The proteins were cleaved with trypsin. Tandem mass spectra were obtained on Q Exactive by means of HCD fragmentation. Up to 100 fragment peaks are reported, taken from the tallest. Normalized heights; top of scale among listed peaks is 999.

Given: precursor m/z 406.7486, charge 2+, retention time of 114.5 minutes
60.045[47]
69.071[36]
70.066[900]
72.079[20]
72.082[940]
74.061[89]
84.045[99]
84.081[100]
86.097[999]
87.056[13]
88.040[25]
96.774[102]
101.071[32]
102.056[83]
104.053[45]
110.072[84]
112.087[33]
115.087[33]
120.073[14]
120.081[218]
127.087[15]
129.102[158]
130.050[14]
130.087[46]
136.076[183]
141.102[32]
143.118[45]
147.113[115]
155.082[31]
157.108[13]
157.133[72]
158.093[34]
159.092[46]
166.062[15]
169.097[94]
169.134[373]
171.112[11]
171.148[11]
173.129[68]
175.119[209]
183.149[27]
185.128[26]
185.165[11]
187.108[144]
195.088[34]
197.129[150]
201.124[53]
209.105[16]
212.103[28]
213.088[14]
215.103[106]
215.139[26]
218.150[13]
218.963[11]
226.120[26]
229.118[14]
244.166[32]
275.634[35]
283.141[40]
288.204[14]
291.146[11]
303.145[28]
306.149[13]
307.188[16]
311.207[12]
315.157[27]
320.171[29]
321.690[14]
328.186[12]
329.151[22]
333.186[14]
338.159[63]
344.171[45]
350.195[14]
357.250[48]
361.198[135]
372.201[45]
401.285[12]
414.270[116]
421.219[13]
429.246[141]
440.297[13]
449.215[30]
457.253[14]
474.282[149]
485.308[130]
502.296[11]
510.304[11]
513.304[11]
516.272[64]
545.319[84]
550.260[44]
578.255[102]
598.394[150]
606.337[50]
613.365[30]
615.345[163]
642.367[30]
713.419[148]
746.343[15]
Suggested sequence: VDLAGPLK (confidence 85%)
PTMs: none; Monoisotopic mass: 811.4804 Da; Error: +2.8 ppm; Intensity explained: 52%; Precursor neutral mass: 811.483 Da; Cleavage: one end was not made by the enzyme; Order not fixed by the main ion series: P6-L7
Assignments:
- imm. P, 70.066
- imm. V, 72.082
- imm. K-17, 84.081
- imm. L/I, 86.097
- imm. D, 88.040
- int(GP-28), 127.087
- y1-18, 129.102
- y1-17, 130.087
- y1, 147.113
- int(GP), 155.082
- int(LA-28), 157.133
- int(LA), 185.128
- a2, 187.108
- int(DL-28), 201.124
- b2, 215.103
- int(AGP), 226.120
- int(DL), 229.118
- b3, 328.186
- y3, 357.250
- y4, 414.270
- y5, 485.308
- y6, 598.394
- y7, 713.419